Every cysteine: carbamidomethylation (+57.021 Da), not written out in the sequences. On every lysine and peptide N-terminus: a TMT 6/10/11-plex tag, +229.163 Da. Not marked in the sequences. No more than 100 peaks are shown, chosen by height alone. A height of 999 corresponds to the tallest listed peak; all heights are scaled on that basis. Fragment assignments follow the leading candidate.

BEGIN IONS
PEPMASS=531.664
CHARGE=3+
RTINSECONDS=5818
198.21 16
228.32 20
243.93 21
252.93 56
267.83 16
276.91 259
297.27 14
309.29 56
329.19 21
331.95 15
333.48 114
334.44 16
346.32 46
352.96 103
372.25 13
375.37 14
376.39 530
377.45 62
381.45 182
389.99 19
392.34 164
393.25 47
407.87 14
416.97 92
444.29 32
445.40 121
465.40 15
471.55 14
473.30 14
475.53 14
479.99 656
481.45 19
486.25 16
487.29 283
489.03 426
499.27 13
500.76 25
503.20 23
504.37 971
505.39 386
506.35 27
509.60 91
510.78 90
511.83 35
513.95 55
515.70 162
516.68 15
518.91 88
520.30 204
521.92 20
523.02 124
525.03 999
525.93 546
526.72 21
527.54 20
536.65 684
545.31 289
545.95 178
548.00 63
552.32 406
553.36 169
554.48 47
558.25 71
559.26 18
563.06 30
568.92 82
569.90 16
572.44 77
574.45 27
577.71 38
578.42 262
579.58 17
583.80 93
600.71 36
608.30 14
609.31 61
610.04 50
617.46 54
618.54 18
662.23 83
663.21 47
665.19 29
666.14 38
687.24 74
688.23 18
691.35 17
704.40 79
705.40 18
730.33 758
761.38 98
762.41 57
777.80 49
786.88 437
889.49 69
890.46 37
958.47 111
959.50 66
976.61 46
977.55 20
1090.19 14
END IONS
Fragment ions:
376.39 y1 +K
504.37 y2 +Q
617.46 y3 +L
704.40 y4 +S
352.96 y4++
416.97 y5++ +Q
548.00 y7++ +YV
583.80 y8++ +A
329.19 b1 +V
662.23 b4 +VAY
761.38 b5 +V
381.45 b5++
889.49 b6 +Q
445.40 b6++
976.61 b7 +S
489.03 b7++
545.31 b8++ +L
487.29 y2-NH3
958.47 b7-H2O
479.99 b7-H2O++
536.65 b8-H2O++
377.45 y1 isotope
505.39 y2 isotope
618.54 y3 isotope
663.21 b4 isotope
705.40 y4 isotope
762.41 b5 isotope
890.46 b6 isotope
959.50 b7-H2O isotope
977.55 b7 isotope
Sequence: VVAYVQSLQK (confidence 0.99)
Mods: only the fixed ones
Calculated mass: 1591.9703 Da
Intensity explained: 46%
Bond coverage: 9 of 9
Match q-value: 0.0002
Precursor neutral mass: 1591.970 Da

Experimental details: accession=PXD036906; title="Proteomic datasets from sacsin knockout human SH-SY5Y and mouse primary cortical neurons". The sample comes from Mus musculus. Digestion: trypsin. The experiment used CID for fragmentation. Fragment masses are of low resolution, good to about 0.5 m/z.